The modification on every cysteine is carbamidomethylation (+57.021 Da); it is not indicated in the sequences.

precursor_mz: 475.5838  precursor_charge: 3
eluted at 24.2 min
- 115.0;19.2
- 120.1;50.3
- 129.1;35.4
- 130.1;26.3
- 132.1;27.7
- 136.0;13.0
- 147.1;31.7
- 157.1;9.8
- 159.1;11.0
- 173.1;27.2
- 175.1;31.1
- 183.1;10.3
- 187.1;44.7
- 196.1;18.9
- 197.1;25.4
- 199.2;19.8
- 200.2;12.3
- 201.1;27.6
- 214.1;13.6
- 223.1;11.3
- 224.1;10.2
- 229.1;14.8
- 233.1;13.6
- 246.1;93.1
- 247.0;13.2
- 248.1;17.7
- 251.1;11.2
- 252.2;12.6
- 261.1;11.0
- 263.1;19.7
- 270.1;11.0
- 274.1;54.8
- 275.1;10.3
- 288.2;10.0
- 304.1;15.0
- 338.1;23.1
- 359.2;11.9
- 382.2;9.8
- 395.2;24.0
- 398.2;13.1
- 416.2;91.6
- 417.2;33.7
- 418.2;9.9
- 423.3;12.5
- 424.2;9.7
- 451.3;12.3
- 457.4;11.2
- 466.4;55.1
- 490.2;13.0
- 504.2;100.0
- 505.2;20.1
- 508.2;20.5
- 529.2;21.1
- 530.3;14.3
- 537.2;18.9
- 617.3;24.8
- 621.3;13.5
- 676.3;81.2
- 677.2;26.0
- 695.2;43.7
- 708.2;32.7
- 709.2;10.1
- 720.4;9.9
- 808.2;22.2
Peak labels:
  175.1 y1 +R
  304.1 y2 +E
  417.2 y3 +L
  504.2 y4 +S
  617.3 y5 +L
  423.3 y7++ +DL
  201.1 b2 +AE
  338.1 b3 +H
  695.2 b6 +IED
  157.1 y1-H2O
  183.1 b2-H2O
  418.2 y3 iso1
  505.2 y4 iso1
Candidate: AEHIEDLLSLER (99%)
Mass error: -0.8 ppm; Bond coverage: 9 of 11; Source protein: BRMS1 transcriptional repressor (Brms1, Q9VYI2); Protein's organism: Drosophila melanogaster; Observed mass: 1423.730 Da; Order taken from the database: A1-E2, I4-E5

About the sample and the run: Species in the dataset: Drosophila melanogaster and Homo sapiens. Recorded for this sample: strain: S2. Enzymatic digestion was performed using trypsin. The spectra were recorded on Orbitrap Fusion. Fragment tolerance: 0.5 m/z.